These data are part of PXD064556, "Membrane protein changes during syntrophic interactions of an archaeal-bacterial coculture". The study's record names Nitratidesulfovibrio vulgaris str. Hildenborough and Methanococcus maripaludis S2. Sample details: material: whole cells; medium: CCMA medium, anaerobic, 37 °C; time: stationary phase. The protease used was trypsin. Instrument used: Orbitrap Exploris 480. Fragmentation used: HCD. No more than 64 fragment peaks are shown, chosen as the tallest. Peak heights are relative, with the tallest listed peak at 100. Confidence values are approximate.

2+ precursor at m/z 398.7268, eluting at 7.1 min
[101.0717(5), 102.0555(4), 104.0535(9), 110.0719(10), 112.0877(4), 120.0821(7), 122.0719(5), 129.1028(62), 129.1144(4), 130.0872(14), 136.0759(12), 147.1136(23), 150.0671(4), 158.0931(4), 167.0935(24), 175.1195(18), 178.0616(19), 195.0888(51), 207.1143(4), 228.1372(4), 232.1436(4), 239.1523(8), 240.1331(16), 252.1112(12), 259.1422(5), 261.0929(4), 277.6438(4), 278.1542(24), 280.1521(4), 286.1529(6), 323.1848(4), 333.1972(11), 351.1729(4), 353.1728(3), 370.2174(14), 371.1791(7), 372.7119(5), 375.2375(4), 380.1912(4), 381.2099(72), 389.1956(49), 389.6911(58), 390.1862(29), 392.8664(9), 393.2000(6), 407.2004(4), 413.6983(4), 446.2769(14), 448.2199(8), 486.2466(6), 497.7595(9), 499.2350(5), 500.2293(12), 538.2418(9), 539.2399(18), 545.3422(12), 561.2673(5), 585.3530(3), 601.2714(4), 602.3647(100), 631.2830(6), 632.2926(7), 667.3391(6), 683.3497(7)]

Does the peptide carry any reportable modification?
No, nothing to report.

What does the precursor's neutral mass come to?
The calculation (m/z − 1.00728) × 2 returns 795.439 Da.

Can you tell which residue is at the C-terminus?
Arginine [R].

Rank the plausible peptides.
  GHGVAVTR, 99%

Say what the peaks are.
602.3647 is y6+, 195.0888 is b2+, 167.0935 is a2+, 175.1195 is y1+, 446.2769 is y4+, 370.2174 is y7++, 252.1112 is b3+, 545.3422 is y5+, 110.0719 is immonium H, 259.1422 is y2-NH3+, 112.0877 is immonium R-NH3, 375.2375 is y3+, 158.0931 is y1-NH3+, 228.1372 is int GVA, 129.1144 is immonium R, 351.1729 is b4+, 323.1848 is a4+